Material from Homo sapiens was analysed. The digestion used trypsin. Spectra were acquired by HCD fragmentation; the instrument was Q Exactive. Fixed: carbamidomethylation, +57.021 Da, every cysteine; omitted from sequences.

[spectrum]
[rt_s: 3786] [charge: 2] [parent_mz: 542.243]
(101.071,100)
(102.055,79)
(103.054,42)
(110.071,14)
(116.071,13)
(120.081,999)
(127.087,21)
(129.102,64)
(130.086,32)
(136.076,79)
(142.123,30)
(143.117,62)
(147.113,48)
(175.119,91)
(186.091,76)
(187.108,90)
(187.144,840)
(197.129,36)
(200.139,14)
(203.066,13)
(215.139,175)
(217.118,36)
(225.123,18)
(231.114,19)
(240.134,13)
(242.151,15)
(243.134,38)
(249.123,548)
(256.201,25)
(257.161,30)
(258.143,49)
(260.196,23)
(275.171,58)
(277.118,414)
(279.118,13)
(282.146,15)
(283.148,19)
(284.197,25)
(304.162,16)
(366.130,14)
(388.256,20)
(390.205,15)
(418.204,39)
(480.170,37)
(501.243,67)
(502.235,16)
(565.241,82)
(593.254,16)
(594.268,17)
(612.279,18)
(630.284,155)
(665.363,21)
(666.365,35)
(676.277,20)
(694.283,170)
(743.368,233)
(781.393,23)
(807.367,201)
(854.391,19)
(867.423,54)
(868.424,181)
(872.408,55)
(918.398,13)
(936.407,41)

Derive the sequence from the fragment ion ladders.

Precursor at m/z 542.243 and 2+, hence neutral mass 1082.471 Da.

Here is the y series, read from the C-terminus and starting from water plus a proton (19.018):
y1 175.119: +156.101 = R
y2 304.162: +129.043 = E
y3 418.204: +114.042 = N
y4 565.241: +147.037 = M(+15.99)
y5 694.283: +129.042 = E
y6 807.367: +113.084 = L/I
y7 936.407: +129.040 = E
Beyond the last y ion, up to the whole peptide (MH+): 147.07 = F

Start at 1.007 (a proton) and follow the b series from the N-terminus:
b2 277.118: +276.111 = a gap (could be E + F, in either order)
b3 390.205: +113.087 = L/I

Answer: the peptide is FEIEM[Oxidation]NER, with calculated mass 1082.470 Da. Caveat: nothing in these steps tells L from I.

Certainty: 99%
Assigned peaks: y1+ 175.12, y2+ 304.16, y3+ 418.20, y4+ 565.24, y5+ 694.28, y6+ 807.37, y7+ 936.41, b2+ 277.12, b3+ 390.21, y4-CH4SO+ 501.24, y5-CH4SO+ 630.28, y5-H2O+ 676.28, y6-CH4SO+ 743.37, y7-CH4SO+ 872.41, y7-H2O+ 918.40, a2+ 249.12, int. EI-CO 215.14, int. EI-H2O 225.12, int. EI 243.13, imm(E) 102.06, imm(F) 120.08